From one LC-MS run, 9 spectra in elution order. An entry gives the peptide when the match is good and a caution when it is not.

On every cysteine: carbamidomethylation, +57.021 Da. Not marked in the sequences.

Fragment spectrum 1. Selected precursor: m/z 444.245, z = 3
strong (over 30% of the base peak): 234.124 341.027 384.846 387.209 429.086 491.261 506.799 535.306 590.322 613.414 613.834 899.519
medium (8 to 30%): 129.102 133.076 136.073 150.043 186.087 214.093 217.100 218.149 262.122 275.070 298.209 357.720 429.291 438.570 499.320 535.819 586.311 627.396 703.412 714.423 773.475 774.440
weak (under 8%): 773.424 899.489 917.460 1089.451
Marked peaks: 234.124 = a2, 262.122 = b2, 357.720 = y6++, 438.570 = prec-NH3+++, 506.799 = y9++, 535.306 = y10++, 627.396 = y5, 714.423 = y6, 899.519 = y8
Suggested sequence: NFGIGQSVQPKR
Assignment confidence: 0.90
Other candidates: n/a
Bonds covered: 5 of 11

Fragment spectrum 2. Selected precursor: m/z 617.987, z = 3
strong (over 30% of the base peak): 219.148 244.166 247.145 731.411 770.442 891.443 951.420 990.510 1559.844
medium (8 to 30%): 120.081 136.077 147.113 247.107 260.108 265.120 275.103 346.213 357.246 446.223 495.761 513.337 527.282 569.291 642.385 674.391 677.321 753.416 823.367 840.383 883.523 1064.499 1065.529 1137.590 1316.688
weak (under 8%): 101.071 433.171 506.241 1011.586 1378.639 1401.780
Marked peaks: 101.071 = Imm-Q, 120.081 = Imm-F, 136.077 = Imm-Y, 147.113 = y1, 244.166 = y2, 265.120 = a2, 275.103 = b2-H2O, 357.246 = y3, 433.171 = b4-H2O, 513.337 = y5, 642.385 = y6, 753.416 = y7-NH3, 770.442 = y7, 823.367 = b7-H2O, 883.523 = y8, 951.420 = b8-H2O, 1011.586 = y9, 1064.499 = b9-H2O, 1378.639 = b12-H2O, 1401.780 = y12, 1559.844 = y14
Suggested sequence: EYGTDKFQIQEGVIPK
Assignment confidence: 0.99
Other candidates: n/a
Bonds covered: 10 of 15
Probably mixed in: VFVCGPPGLYK, 2+, precursor 618.83. Ions: 247.145 = b2, 346.213 = b3, 506.241 = b4, 674.391 = y6, 731.411 = y7, 891.443 = y8, 990.510 = y9

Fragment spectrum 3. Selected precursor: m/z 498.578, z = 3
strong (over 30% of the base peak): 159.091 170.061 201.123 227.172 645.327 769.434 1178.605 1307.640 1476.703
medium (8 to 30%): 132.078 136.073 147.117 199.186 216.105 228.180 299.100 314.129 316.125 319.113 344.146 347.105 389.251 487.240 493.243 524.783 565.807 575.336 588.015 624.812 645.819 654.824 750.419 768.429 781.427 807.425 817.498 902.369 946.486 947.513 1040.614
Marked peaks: 159.091 = Imm-W, 316.125 = b2, 389.251 = y3, 575.336 = y4, 645.327 = y10-H2O++, 645.819 = y10-NH3++, 902.369 = b7-NH3, 1178.605 = y9, 1307.640 = y10
Suggested sequence: WEMTENKWLTR
Assignment confidence: 0.90
Other candidates: n/a
Bonds covered: 4 of 10

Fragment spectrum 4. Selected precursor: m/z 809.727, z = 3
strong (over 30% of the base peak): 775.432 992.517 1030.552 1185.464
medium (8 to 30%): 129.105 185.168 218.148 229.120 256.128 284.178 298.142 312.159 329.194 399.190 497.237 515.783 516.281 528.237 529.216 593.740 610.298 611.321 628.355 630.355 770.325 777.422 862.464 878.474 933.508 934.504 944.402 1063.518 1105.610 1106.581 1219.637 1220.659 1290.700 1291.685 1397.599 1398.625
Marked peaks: 185.168 = a2, 218.148 = y2, 256.128 = int PAS, 515.783 = y10++, 775.432 = y7, 862.464 = y8, 933.508 = y9, 1030.552 = y10, 1397.599 = b14
Suggested sequence: VLPEATEGNAGDNEPASPAELFAK
Assignment confidence: 0.60
Other candidates: n/a

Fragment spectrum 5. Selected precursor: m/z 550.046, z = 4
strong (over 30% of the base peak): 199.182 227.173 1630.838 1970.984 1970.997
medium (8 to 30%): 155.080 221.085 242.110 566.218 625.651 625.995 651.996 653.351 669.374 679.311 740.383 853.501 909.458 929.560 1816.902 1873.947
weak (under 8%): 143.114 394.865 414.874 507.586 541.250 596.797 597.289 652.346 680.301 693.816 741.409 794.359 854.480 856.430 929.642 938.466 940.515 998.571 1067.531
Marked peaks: 155.080 = int PG, 199.182 = a2, 227.173 = b2, 596.797 = y9++, 653.351 = y10++, 794.359 = y6, 856.430 = y14-H2O++, 1630.838 = y13, 1816.902 = y15, 1873.947 = y16, 1970.997 = y17
Suggested sequence: ILPGSVTSHIERLDDEFIR
Assignment confidence: 0.90
Other candidates: n/a
Bonds covered: 7 of 18

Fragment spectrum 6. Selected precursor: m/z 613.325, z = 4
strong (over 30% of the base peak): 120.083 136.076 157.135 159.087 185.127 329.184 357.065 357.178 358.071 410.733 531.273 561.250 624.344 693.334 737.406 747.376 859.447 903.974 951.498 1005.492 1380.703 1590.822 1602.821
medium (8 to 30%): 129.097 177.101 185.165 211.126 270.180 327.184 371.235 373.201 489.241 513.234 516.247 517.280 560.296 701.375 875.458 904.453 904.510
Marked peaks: 120.083 = Imm-F, 373.201 = y6-NH3++, 489.241 = b9++, 531.273 = b5, 693.334 = b18+++, 701.375 = b7, 737.406 = y12++, 875.458 = y14++, 903.974 = y15++, 951.498 = y16-H2O++, 1005.492 = y8, 1602.821 = y13
Suggested sequence: VSKDTIGFENILKENEEMLLK
Assignment confidence: 0.90
Other candidates: n/a
Bonds covered: 7 of 20

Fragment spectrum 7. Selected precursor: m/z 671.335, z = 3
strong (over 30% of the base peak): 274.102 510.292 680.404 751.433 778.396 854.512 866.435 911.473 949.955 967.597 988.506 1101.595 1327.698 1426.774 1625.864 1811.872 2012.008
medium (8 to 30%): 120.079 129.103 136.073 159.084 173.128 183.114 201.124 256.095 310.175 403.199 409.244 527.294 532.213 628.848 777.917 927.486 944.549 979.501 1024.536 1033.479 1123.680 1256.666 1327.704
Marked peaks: 120.079 = Imm-F, 129.103 = y1-H2O, 173.128 = a2, 183.114 = b2-H2O, 201.124 = b2, 866.435 = y7, 949.955 = y16++, 979.501 = y8, 1033.479 = b9, 1811.872 = y15
Suggested sequence: LSSDEIEKMIEDAEKFK
Assignment confidence: 0.90
Other candidates: n/a
Bonds covered: 4 of 16

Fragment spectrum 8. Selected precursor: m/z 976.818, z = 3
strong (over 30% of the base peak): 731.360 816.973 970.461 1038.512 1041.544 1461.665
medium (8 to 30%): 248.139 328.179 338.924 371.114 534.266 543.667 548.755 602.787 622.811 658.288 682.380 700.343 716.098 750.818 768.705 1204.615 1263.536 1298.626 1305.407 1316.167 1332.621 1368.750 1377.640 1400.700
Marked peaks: 622.811 = b11-NH3++, 731.360 = b13++, 1038.512 = y9, 1041.544 = b9, 1204.615 = b10, 1377.640 = b25++
Suggested sequence: VVLHDNLSYYGAELSTQFSSVSNELR
Assignment confidence: 0.60
Other candidates: n/a

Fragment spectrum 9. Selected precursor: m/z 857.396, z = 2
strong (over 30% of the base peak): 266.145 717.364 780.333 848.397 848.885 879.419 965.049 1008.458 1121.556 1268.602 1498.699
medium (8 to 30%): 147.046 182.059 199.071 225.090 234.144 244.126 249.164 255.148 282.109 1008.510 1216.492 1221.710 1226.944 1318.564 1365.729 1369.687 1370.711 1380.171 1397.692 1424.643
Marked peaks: 199.071 = b2-NH3, 780.333 = y6, 848.397 = prec-H2O++, 848.885 = prec-NH3++, 879.419 = y7, 1008.458 = y8, 1268.602 = y10, 1424.643 = b12, 1498.699 = y12
Suggested sequence: SQTEFLEVMDMLDR
Assignment confidence: 0.90
Other candidates: n/a
Bonds covered: 6 of 13

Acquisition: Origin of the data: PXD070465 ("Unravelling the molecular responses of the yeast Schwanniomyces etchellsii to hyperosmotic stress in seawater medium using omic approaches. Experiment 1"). Recorded for this sample: organism: Schwanniomyces etchellsii; strain: CECT 11406; material: yeast cells. Proteins were proteolysed with trypsin. Instrument | TripleTOF 6600+.